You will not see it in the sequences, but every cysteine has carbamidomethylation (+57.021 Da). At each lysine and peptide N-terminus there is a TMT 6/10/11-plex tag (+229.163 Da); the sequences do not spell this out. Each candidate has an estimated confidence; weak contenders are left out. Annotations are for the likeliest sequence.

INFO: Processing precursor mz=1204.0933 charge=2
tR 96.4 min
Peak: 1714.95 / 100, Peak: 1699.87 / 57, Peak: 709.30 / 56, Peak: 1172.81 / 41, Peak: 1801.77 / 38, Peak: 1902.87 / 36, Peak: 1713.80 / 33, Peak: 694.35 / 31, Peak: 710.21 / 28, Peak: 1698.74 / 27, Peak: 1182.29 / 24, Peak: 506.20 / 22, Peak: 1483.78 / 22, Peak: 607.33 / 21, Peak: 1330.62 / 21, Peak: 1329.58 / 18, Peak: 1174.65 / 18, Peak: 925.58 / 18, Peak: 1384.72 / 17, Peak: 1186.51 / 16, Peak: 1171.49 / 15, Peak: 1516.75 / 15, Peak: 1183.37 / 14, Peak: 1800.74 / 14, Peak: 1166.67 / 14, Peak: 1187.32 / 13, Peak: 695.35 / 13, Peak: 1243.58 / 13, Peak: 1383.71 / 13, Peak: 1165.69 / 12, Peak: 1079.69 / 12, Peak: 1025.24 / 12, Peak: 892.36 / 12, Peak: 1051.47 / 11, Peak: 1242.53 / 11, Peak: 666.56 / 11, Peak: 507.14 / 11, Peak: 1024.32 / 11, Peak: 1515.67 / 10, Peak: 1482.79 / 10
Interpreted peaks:
* 709.30 = y6+
* 1024.32 = y9+
* 1171.49 = y10+
* 1242.53 = y11+
* 1329.58 = y12+
* 1515.67 = y13+
* 1713.80 = y15+
* 1800.74 = y16+
* 506.20 = b2+
* 607.33 = b3+
* 694.35 = b4+
* 1165.69 = b8+
* 1383.71 = b10+
* 1482.79 = b11+
* 1698.74 = b13+
* 695.35 = b4+ 13C
* 710.21 = y6+ 13C
Peptide: IYTSPTWSAFVTDSSW(ox)SAR
Probability correct: 0.65
Neutral mass: 2406.172 Da

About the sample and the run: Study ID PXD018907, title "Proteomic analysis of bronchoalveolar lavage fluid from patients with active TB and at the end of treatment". Origin (species): Homo sapiens. The proteins had been digested by trypsin. Spectra were recorded on Orbitrap Fusion Lumos using CID fragmentation. MS2 resolution: low (0.5 m/z tolerance).